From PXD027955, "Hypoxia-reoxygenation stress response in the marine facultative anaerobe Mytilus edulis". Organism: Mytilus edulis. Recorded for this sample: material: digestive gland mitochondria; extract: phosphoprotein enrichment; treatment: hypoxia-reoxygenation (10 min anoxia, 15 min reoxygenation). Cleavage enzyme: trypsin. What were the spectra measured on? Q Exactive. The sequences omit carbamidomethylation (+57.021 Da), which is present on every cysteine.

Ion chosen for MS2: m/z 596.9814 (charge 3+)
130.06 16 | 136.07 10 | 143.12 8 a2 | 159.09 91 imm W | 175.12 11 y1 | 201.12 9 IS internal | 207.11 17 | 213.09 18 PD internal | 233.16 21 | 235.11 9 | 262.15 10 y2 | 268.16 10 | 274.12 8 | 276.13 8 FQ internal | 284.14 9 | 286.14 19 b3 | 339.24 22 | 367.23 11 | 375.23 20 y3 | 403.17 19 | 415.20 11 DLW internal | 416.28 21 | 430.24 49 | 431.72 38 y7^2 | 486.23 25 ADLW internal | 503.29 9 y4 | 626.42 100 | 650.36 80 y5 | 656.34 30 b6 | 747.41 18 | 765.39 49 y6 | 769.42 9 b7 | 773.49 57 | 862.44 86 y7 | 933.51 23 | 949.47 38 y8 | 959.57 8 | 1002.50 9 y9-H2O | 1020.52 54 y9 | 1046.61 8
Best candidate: VADLWAIASPDFQISR - confident
PTMs: none
Molecular formula: C82H125N21O24
Protein match: Transmembrane protein (MEDL_47680, A0A8S3TV84)
Protein positions: 35-50
Species: Mytilus edulis
Stretches of unproven order: V1-D3, L4-A6
Another precursor seems to contribute: FSWFPIGVLK (2+), giving 235.11 b2, 416.28 y4, 626.42 y6, 773.49 y7, 959.57 y8